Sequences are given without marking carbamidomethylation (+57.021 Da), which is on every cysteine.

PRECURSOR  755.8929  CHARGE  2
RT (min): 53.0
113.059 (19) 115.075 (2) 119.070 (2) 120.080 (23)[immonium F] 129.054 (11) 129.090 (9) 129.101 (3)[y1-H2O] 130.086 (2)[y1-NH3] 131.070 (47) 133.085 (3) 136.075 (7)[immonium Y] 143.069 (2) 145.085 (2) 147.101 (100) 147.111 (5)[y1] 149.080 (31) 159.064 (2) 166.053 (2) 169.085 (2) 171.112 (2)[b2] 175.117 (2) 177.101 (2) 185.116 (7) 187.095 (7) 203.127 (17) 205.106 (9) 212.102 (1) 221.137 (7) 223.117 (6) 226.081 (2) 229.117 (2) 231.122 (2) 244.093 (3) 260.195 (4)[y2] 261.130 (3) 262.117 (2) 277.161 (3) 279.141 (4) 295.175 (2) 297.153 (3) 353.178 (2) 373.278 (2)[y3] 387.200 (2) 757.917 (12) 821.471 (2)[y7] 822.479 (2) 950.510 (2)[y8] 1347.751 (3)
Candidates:
  LGFNEEGS[+27.9949]LYILK	0.35
  something else	0.65

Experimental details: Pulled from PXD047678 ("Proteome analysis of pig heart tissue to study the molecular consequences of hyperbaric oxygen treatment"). The sample derives from Sus scrofa domesticus. Sample details: material: heart tissue (left ventricle); treatment: control (normobaric ventilation); extract: Triton X-100 insoluble pellet (myofilaments). Digestion was done with trypsin. The instrument was Q Exactive, and the fragmentation method was HCD.